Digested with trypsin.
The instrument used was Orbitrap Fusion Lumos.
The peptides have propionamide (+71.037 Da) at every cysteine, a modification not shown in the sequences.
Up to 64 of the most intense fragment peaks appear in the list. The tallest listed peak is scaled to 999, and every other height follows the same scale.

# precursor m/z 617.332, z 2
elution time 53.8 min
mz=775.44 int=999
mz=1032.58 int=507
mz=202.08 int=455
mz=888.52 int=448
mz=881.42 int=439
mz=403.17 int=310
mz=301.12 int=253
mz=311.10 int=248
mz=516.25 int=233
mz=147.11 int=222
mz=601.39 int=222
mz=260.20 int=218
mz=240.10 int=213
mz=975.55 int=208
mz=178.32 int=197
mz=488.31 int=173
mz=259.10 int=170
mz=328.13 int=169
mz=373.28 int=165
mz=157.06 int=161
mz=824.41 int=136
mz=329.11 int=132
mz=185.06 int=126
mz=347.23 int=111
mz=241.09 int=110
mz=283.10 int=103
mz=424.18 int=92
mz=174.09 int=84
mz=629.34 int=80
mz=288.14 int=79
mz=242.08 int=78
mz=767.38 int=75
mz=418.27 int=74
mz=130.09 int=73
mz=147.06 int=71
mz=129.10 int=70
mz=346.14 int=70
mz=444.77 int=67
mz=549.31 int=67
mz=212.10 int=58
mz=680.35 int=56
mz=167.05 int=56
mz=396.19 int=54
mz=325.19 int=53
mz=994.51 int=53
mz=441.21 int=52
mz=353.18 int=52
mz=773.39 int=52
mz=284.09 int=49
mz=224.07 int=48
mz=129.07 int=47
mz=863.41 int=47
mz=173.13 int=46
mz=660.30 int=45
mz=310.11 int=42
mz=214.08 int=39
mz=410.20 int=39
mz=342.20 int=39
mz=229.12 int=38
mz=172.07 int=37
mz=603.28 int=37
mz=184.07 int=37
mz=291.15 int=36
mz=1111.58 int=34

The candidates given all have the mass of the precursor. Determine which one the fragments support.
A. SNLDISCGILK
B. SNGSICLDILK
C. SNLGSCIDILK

It is B, SNGSICLDILK.

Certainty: confident
Peak identities: y1 +K 147.11 | y2 +L 260.20 | y3 +I 373.28 | y4 +D 488.31 | y5 +L 601.39 | y6 +C 775.44 | y7 +I 888.52 | y7^2 444.77 | y8 +S 975.55 | y9 +G 1032.58 | b2 +SN 202.08 | b3 +G 259.10 | b4 +S 346.14 | y1-H2O 129.10 | y1-NH3 130.09 | b2-H2O 184.07 | b2-NH3 185.06 | b3-H2O 241.09 | b3-NH3 242.08 | b4-H2O 328.13 | b4-NH3 329.11 | b5-H2O 441.21 | a2 174.09 | internal NG 172.07 | internal LD 229.12 | internal IC 288.14 | internal LDI 342.20 | internal CLD 403.17 | internal ICLD 516.25